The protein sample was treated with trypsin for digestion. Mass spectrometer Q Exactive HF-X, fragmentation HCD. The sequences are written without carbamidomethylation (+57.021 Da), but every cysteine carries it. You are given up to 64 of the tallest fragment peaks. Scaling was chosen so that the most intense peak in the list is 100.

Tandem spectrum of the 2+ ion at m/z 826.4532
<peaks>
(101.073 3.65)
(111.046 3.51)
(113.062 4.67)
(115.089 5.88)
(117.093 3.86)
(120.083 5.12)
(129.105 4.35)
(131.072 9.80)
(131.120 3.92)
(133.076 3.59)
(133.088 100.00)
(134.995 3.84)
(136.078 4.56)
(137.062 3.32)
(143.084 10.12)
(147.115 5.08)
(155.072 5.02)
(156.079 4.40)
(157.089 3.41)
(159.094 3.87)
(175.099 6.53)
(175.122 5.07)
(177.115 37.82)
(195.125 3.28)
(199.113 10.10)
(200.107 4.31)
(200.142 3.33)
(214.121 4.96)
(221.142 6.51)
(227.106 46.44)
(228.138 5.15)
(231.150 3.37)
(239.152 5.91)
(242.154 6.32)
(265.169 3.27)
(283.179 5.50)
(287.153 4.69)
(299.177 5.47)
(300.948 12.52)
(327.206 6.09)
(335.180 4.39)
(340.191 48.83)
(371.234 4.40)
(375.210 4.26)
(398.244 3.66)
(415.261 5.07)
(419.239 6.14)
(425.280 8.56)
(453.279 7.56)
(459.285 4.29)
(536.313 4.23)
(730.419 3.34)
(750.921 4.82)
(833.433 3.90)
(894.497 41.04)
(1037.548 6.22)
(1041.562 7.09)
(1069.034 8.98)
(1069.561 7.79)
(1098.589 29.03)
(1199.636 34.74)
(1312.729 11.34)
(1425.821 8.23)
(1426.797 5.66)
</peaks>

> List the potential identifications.
  PELLTGFPQFSFLR | 0.99

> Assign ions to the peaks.
175.122 y_1; 894.497 y_7; 1041.562 y_8; 1098.589 y_9; 1199.636 y_10; 1312.729 y_11; 1425.821 y_12; 227.106 b_2; 340.191 b_3; 453.279 b_4; 536.313 b_5-H2O; 199.113 a_2; 425.280 a_4; 101.073 Q immonium; 120.083 F immonium

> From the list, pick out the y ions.
y1, y7, y8, y9, y10, y11 and y12.

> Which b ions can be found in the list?
b2, b3 and b4.